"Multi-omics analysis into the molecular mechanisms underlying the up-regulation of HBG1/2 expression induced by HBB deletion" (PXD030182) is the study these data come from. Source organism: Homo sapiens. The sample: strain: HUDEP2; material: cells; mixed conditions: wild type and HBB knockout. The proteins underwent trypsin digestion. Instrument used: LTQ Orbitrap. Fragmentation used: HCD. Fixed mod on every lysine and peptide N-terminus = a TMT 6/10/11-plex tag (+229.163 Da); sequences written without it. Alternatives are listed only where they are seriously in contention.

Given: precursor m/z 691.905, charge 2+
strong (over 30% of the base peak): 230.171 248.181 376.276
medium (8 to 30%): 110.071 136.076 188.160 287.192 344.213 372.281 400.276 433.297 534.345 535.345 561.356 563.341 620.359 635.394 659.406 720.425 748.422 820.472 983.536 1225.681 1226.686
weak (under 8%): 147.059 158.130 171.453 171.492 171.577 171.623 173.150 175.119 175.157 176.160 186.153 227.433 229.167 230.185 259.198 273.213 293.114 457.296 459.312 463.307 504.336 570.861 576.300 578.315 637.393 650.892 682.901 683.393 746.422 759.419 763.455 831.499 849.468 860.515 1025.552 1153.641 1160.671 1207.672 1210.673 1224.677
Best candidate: GLYGQTTGK
P(correct): 99%
Next best: nothing close
Elemental formula: C56[13C]8H105N13[15N]2O18 | Monoisotopic mass: 1381.7971 Da | Intensity explained: 55% | Observed mass: 1381.795 Da | Residues the ladder does not order: none
Fragment matches: y1 376.276; y2 433.297; y3 534.345; y4 635.394; y5 763.455; y6 820.472; y7 983.536; b1 287.192; b2 400.276; b3 563.341; b4 620.359; b5 748.422; b6 849.468; y5-NH3 746.422; a1 259.198; a2 372.281; a3 535.345; a5 720.425; precursor-H2O 2+ 682.901; precursor-NH3 2+ 683.393; immonium Y 136.076; tag ion 230.171